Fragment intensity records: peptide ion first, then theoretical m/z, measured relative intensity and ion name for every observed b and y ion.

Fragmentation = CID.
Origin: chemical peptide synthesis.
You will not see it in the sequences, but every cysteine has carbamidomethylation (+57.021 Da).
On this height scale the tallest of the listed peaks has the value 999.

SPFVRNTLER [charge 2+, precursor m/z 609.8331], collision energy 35
1044.547,999 b9
587.330,414 b5
517.791,295 y8++
518.293,295 y4
632.336,277 y5
915.505,200 b8
566.317,178 y9++
444.257,148 y7++
175.119,140 y1
304.162,127 y2
701.373,112 b6
332.160,101 b3
802.421,93 b7
417.246,79 y3
522.777,72 b9++
887.506,60 y7
431.229,59 b4
788.437,52 y6
394.722,41 y6++
458.256,38 b8++
185.092,38 b2
294.169,17 b5++
1034.574,8 y8
351.190,4 b6++
1131.627,3 y9

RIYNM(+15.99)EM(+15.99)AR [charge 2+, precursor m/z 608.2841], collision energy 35
823.377,999 b6
393.191,663 y3
547.299,642 b4
1041.449,288 b8
1059.460,282 y8
970.412,228 b7
433.256,224 b3
485.710,172 b7++
522.234,141 y4
694.334,140 b5
175.119,124 y1
946.376,106 y7
246.156,95 y2
270.192,92 b2
530.234,74 y8++
669.269,73 y5
783.312,67 y6
473.691,65 y7++
521.228,53 b8++
412.192,46 b6++
392.160,3 y6++

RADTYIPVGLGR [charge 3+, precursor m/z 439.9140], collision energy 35
299.687,999 y6++
598.367,380 y6
720.367,361 b6
360.687,318 b6++
607.283,234 b5
402.246,103 y4
458.748,57 b8++
409.214,51 b7++
356.229,33 y7++
501.314,27 y5
543.801,17 b10++
304.145,15 b5++
487.259,12 b9++
345.224,11 y3
232.140,10 y2
488.285,8 y9++
711.451,2 y7
572.311,1 b11++
973.510,1 b9
545.798,1 y10++
343.172,1 b3
175.119,1 y1
581.317,1 y11++
173.116,1 y3++
251.161,1 y5++
975.562,1 y9
172.090,1 b3++
228.146,1 b2
874.515,1 y8
222.614,1 b4++
916.489,1 b8

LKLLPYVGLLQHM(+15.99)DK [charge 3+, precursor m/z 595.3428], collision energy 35
771.921,999 y13++
658.837,381 y11++
715.379,225 y12++
450.734,158 y7++
819.458,79 b14++
900.461,72 y7
242.186,63 b2
546.234,55 y4
468.354,39 b4
355.270,39 b3
674.293,38 y5
835.969,37 y14++
884.560,34 b8
787.377,30 y6
957.482,25 y8
479.245,21 y8++
997.644,19 b9
528.779,17 y9++
409.175,16 y3
728.471,16 b6
827.539,15 b7
499.326,15 b9++
565.407,14 b5
610.311,13 y10++
555.868,10 b10++
688.427,10 b12++
394.192,9 y6++
1316.667,7 y11
619.897,7 b11++
273.621,5 y4++
262.140,4 y2
1056.551,4 y9
1110.729,3 b10
1219.614,2 y10
1238.787,2 b11
414.273,2 b7++
283.207,1 b5++
205.091,1 y3++

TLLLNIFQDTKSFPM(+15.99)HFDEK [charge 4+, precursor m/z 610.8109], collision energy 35
215.139,999 b2
886.901,808 y14++
722.363,801 b18+++
328.223,638 b3
276.155,520 y2
668.434,489 b6
919.398,489 y7
749.338,326 y12++
813.367,289 y13++
441.307,235 b4
943.443,218 y15++
943.561,218 b8
629.298,217 y15+++
538.251,179 y4
780.396,162 y19+++
461.552,135 y11+++
542.580,126 y13+++
460.203,121 y7++
499.894,109 y12+++
684.020,91 b17+++
577.253,71 y9++
815.503,66 b7
691.824,58 y11++
644.369,56 b11++
555.350,45 b5
641.300,39 y10++
1058.588,32 b9
687.885,29 b12++
765.377,29 b19+++
675.310,28 y5
1057.007,27 y17++
761.419,22 b13++
822.345,21 y6
391.182,20 y3
533.737,20 y8++
1153.498,12 y9
1159.636,10 b10
1083.040,9 b18++
809.946,8 b14++
1287.731,5 b11
196.095,5 y3++
338.158,3 y5++
1147.562,2 b19++
356.160,2 y8+++
1066.466,2 y8
1113.549,1 y18++

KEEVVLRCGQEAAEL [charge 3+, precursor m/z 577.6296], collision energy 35
800.393,999 b14++
735.872,218 b13++
700.354,127 b12++
664.835,28 b11++
261.145,21 y2
600.314,18 b10++
427.758,18 b7++
486.256,12 b4
532.261,11 y5
332.182,10 y3
585.324,9 b5
403.219,9 y4
536.284,8 b9++
877.372,6 y8
517.240,5 y9++
623.316,5 y11++
507.774,4 b8++
660.320,3 y6
387.187,3 b3
717.341,3 y7
698.408,3 b6
672.851,2 y12++
854.509,2 b7
1245.626,2 y11
258.145,1 b2
1146.557,1 y10
293.166,1 b5++
1033.473,1 y9
1344.694,1 y12
194.097,1 b3++
1014.540,1 b8
1199.620,1 b10
1071.562,1 b9

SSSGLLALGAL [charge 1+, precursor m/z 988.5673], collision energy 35
857.473,999 b10
729.414,538 b8
616.330,306 b7
786.436,303 b9
545.293,99 b6
557.366,52 y6
814.503,52 y9
444.282,52 y5
727.471,35 y8
670.450,20 y7
373.245,18 y4
432.209,8 b5
901.535,3 y10

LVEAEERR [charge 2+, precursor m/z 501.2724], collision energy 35
827.426,999 b7
331.220,895 y2
175.119,752 y1
330.675,592 y5++
460.263,587 y3
444.730,531 y7++
395.196,425 y6++
589.305,248 y4
671.325,237 b6
414.217,206 b7++
213.160,178 b2
413.239,162 b4
542.282,161 b5
342.202,157 b3
660.342,145 y5
789.385,119 y6
295.156,37 y4++
888.453,16 y7

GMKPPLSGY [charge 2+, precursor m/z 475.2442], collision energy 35
633.324,999 y6
761.419,408 y7
317.164,158 b3
768.407,143 b8
624.354,124 b6
711.386,122 b7
182.081,116 y1
239.103,91 y2
326.135,80 y3
189.069,78 b2
381.213,28 y7++
384.707,26 b8++
414.217,8 b4
536.271,8 y5
439.219,7 y4
511.270,4 b5
356.197,3 b7++
312.681,1 b6++
892.460,1 y8

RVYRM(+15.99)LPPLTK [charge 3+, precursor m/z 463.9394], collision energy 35
571.829,999 b9++
622.353,665 b10++
458.297,276 y4
418.234,179 b6++
248.160,134 y2
555.350,96 y5
288.174,92 b4++
147.113,89 y1
361.692,62 b5++
515.287,34 b8++
668.434,33 y6
419.240,21 b3
617.355,21 y10++
278.179,13 y5++
815.470,10 y7
575.341,9 b4
256.177,6 b2
229.652,5 y4++
210.124,4 b3++
334.721,4 y6++
408.238,4 y7++
835.461,3 b6
722.377,1 b5
971.571,1 y8
181.126,1 y3++
1029.566,1 b8

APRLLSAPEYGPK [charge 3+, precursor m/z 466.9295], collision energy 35
345.676,999 y6++
690.346,779 y6
355.221,509 b7++
709.436,430 b7
638.398,107 b6
381.195,100 y7++
578.311,93 b11++
551.366,90 b5
424.711,54 y8++
319.703,53 b6++
848.415,40 y8
593.293,39 y5
276.187,36 b5++
549.801,35 b10++
761.383,34 y7
403.748,33 b8++
301.187,19 y3
664.372,18 y12++
244.166,14 y2
438.282,13 b4
615.846,13 y11++
297.150,12 y5++
325.198,9 b3
481.253,5 y9++
626.838,4 b12++
169.097,1 b2
147.113,1 y1
935.531,1 b9
464.250,1 y4
537.795,1 y10++
219.645,1 b4++
961.499,1 y9
806.488,1 b8
1155.616,1 b11

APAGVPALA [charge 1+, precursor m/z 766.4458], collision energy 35
677.398,999 b8
371.229,834 y4
396.224,704 b5
564.314,185 b7
297.156,115 b4
493.277,40 b6
695.409,33 y8
527.319,25 y6
598.356,23 y7
470.297,21 y5
240.134,9 b3
274.176,5 y3

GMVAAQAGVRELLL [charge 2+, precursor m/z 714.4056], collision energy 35
648.858,999 b13++
592.316,653 b12++
686.329,410 b8
535.774,255 b11++
1183.625,227 b12
643.414,153 y5
785.397,107 b9
1070.541,105 b11
629.308,68 b7
799.504,61 y7
941.499,52 b10
870.541,47 y8
245.186,45 y2
998.599,43 y9
1069.636,28 y10
558.270,27 b6
620.375,22 y12++
359.175,21 b4
471.253,20 b10++
742.482,20 y6
1140.674,16 y11
487.313,16 y4
430.212,15 b5
535.322,12 y10++
358.270,12 y3
1296.709,11 b13
288.138,11 b3
400.255,4 y7++
435.774,3 y8++
1370.782,1 y13